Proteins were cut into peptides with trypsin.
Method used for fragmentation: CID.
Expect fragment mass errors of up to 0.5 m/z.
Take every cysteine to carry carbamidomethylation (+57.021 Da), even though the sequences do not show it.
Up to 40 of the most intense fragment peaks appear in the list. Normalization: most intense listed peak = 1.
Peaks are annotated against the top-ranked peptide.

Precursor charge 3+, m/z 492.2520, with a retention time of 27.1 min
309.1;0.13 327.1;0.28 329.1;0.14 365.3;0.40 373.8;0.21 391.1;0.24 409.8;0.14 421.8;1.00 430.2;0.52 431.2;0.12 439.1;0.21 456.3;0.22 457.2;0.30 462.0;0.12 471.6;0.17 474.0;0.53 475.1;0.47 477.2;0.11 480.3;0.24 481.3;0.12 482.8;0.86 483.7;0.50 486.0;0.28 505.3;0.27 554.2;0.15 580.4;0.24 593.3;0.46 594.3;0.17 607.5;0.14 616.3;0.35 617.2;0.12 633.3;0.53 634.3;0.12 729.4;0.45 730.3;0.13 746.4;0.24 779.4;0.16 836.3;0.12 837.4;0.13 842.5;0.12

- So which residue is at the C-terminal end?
  Arginine [R].

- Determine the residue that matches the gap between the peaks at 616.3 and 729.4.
  The difference is 113.1, which corresponds to leucine or isoleucine (L/I), residue mass 113.1.

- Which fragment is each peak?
  365.3 b6^2+
373.8 y6^2+
391.1 y3
421.8 b7^2+
430.2 y7^2+
486.0 b8^2+
505.3 y4
607.5 b10^2+
616.3 b5
617.2 b5 13C
633.3 y5
634.3 y5 13C
729.4 b6
730.3 b6 13C
746.4 y6
842.5 b7

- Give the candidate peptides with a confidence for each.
  RAEQMLIQNESR, confident, 99%

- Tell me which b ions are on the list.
  b5, b6, b7, b8 and b10.